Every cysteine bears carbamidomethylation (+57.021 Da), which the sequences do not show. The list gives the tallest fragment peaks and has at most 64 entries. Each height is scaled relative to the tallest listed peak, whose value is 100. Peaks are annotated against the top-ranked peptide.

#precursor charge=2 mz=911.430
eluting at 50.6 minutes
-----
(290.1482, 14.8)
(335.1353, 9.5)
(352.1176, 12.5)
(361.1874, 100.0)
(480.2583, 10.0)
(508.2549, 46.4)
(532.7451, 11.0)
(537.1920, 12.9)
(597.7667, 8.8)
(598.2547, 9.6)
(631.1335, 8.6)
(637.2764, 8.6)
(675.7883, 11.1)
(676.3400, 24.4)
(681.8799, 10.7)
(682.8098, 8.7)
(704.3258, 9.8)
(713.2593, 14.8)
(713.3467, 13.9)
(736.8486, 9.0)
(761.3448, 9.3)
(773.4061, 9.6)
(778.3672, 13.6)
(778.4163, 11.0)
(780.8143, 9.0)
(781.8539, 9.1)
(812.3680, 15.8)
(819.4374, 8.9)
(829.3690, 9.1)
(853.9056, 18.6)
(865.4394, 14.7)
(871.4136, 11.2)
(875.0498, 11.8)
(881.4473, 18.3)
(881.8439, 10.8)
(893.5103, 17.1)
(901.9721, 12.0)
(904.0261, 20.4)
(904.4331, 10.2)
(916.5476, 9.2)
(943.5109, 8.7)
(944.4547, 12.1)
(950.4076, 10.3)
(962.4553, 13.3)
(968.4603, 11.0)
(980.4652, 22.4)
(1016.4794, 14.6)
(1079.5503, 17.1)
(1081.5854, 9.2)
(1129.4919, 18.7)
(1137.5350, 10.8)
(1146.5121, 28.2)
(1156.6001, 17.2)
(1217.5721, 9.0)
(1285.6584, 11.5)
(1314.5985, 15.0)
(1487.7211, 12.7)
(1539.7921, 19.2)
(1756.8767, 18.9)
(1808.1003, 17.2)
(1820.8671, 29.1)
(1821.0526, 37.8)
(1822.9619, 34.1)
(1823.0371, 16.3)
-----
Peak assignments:
y3 +VGC	335.14
y5 +SD	537.19
y11	1146.51
y13 +PA	1314.60
b3 +AAF	290.15
b4 +A	361.19
b5 +F	508.25
b7 +PA	676.34
b8 +P	773.41
b10 +VA	943.51
b12 +NV	1156.60
b13 +E	1285.66
b15 +SD	1487.72
y11-NH3	1129.49
a5	480.26
Rank 1: AAFAFPAPVANVESDVGC
Reliability: confident
Alternatives: none close
PTMs: only the fixed ones; Species: Escherichia coli; Termini: one end was not made by the enzyme

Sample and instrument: Species listed for the study: Saccharomyces cerevisiae and Escherichia coli str. K-12 substr. W3110. Sample conditions: extract: newly synthesised protein eluate (amino acid-blocked streptavidin beads). The digesting enzyme was trypsin. The peptides were measured on Bruker Daltonics timsTOF series.